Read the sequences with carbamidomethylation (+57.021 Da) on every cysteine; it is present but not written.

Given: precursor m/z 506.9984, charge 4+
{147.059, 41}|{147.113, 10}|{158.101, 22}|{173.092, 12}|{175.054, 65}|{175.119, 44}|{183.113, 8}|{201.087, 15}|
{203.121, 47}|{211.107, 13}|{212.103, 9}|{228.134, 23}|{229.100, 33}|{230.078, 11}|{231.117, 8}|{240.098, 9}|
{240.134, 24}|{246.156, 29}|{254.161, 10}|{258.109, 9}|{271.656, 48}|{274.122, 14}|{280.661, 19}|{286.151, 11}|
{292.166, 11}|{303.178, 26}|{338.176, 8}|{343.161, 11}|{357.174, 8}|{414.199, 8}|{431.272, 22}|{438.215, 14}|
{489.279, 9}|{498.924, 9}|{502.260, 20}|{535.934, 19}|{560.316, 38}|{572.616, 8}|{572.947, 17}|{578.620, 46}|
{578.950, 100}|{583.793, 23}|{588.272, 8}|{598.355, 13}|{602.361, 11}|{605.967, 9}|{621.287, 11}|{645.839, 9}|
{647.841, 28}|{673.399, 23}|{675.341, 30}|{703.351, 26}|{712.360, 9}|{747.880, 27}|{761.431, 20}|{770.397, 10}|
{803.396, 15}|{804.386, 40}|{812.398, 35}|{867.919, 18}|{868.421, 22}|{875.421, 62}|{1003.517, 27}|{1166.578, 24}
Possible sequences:
  [+43.0058]-MVQEAEKYKAEDEKQR, near certain, 99%
Modified residues: carbamylation on the N-terminus | Calculated monoisotopic mass: 2023.9633 Da | Precursor error: +0.6 ppm | Cleavages seen: 15 of 15 | Measured neutral mass: 2023.964 Da
Matched peaks: 147.059 is a1; 173.092 is internal-EA-28; 175.054 is b1; 175.119 is y1; 201.087 is internal-EA; 228.134 is internal-VQ; 240.098 is internal-QE-18; 258.109 is internal-QE; 271.656 is y4-18^2+; 274.122 is b2; 280.661 is y4^2+; 286.151 is y2-17; 292.166 is internal-KY; 303.178 is y2; 338.176 is y5^2+; 357.174 is internal-VQE; 431.272 is y3; 438.215 is y7^2+; 498.924 is y12^3+; 502.260 is y8^2+; 560.316 is y4; 583.793 is y9^2+; 647.841 is y10^2+; 675.341 is y5; 703.351 is y11-18^2+; 712.360 is y11^2+; 747.880 is y12^2+; 803.396 is y13-18^2+; 804.386 is y6; 812.398 is y13^2+; 867.919 is y14-17^2+; 868.421 is y14-17^2+ iso1; 875.421 is y7; 1003.517 is y8; 1166.578 is y9

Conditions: Biological source: Homo sapiens. Recorded for this sample: material: lung tissue; clinical group: lung squamous cell carcinoma tumor; method: label-free LC-MS/MS, Q Exactive, basic reversed-phase fractionation; fraction: bRPLC fraction 12. The digestion used trypsin. The peptide ions were fragmented by HCD.